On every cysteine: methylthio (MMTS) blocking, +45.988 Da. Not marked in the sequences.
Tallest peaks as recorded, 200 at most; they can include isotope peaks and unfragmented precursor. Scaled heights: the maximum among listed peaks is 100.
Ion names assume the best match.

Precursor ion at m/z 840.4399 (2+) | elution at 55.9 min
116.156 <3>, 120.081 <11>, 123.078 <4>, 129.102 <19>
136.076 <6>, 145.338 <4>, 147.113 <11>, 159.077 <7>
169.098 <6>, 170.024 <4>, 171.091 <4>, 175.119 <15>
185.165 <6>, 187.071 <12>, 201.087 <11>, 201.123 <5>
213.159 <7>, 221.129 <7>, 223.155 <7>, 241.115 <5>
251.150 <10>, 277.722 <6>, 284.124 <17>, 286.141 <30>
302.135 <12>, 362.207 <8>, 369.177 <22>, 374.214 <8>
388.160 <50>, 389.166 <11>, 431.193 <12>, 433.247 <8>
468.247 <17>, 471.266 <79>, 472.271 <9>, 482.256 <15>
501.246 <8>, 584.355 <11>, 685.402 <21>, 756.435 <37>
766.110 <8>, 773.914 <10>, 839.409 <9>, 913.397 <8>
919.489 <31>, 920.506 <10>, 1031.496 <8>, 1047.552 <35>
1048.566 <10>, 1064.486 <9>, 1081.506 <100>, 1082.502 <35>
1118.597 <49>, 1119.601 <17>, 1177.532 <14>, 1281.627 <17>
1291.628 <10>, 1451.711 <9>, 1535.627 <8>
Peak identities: 175.119 is y1, 374.214 is y4, 471.266 is y5, 584.355 is y6, 685.402 is y7, 756.435 is y8, 919.489 is y9, 1047.552 is y10, 1118.597 is y11, 201.087 is b2, 302.135 is b3, 284.124 is b3-H2O, 431.193 is b4-H2O, 362.207 is internal-TFL, 433.247 is internal-TFLA, 120.081 is imm(F), 136.076 is imm(Y), 472.271 is y5 iso1, 1119.601 is y11 iso1
Candidate: AETFLAQYATIPGAAR (prob. 99%)
Mods: none
Monoisotopic mass: 1678.8679 Da
Error: -1.6 ppm
Explained intensity: 42%
Bonds covered: 11 of 15
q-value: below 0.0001
Source protein: Enoyl-CoA delta isomerase 1, mitochondrial-like (LOC103517453, A0A3Q0JA17)
Location: 96-111
Stretches of unproven order: A1-E2, F4-L5, G13-A15

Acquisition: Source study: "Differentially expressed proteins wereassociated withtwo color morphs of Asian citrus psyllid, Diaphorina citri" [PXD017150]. Sample origin: Diaphorina citri. The protease here was trypsin. For these measurements the instrument was Q Exactive.